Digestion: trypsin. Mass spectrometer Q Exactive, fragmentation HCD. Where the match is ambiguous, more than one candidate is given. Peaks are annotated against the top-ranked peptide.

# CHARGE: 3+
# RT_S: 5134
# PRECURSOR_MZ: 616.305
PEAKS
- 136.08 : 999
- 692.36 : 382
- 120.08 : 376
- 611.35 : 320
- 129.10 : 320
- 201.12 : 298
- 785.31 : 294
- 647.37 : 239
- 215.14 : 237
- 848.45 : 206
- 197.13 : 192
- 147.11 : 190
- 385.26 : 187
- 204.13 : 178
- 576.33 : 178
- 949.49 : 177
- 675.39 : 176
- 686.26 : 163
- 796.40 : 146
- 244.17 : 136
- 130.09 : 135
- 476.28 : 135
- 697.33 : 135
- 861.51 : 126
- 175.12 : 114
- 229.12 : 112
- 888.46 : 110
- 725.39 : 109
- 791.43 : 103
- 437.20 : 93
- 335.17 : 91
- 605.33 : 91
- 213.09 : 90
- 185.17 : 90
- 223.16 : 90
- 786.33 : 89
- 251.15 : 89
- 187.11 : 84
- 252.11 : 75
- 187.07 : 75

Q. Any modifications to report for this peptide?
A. No.

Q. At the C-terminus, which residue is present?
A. Arginine, symbol R.

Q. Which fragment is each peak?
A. y1 +R = 175.12, y4 +TSL = 476.28, y5 +E = 605.33, y6 +S = 692.36, y7 +V = 791.43, y8 +G = 848.45, y9 +T = 949.49, b2 +NH = 252.11, b6 = 686.26, b7 +V = 785.31, Imm-F = 120.08

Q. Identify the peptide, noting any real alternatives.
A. NHGFDDVITGVSETSLR
Confidence: confident

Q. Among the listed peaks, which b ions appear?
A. b2, b6 and b7.

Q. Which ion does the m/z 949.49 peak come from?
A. Ion y9 is the peak at m/z 949.49: the last 9 residues (TGVSETSLR), charge 1+.